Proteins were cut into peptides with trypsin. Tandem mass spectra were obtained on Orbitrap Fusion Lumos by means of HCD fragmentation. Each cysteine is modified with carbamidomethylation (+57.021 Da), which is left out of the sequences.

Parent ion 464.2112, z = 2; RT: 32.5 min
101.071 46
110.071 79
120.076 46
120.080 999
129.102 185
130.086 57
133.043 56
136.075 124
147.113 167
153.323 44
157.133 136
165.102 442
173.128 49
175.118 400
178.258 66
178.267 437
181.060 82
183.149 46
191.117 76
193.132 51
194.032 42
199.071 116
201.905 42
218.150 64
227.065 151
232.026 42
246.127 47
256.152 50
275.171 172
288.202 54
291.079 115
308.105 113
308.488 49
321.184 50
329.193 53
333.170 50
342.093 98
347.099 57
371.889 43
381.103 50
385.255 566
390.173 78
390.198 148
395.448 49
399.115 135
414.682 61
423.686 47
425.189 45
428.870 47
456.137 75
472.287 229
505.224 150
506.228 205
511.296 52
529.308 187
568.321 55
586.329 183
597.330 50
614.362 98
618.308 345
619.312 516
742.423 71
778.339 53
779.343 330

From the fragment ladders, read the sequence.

The precursor at m/z 464.2112 with charge 2+ has a neutral mass of 926.408 Da.

y-ion ladder, read starting at the C-terminus, from H2O plus a proton (19.018):
y1 175.118: +156.100 = R
y2 288.202: +113.084 = L/I
y3 385.255: +97.053 = P
y4 472.287: +87.032 = S
y5 529.308: +57.021 = G
y6 586.329: +57.021 = G
End of the y ladder to MH+: 341.09 = a stretch of undetermined residues

For the b series, read from the N-terminus and start from a proton (1.007):
b? 227.065: +226.058 = a stretch of undetermined residues
b? 342.093: +115.028 = D
b? 399.115: +57.022 = G
b? 456.137: +57.022 = G

That gives <gap 226.058>DGGSPLR; these steps do not settle the rest. Each L may be isoleucine.

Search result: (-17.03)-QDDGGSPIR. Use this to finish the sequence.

226.058: (-17.03)-QD, 226.059 by calculation
The whole peptide comes to 926.409 Da, against 926.408 measured.

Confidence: 99%
Marked peaks: y1 = 175.118 | y2 = 288.202 | y3 = 385.255 | y4 = 472.287 | y5 = 529.308 | y6 = 586.329 | b2 = 227.065 | b3 = 342.093 | b4 = 399.115 | b5 = 456.137 | y5-H2O = 511.296 | y5-H2O++ = 256.152 | y6-H2O = 568.321 | b4-H2O = 381.103 | a2 = 199.071 | immonium Q = 101.071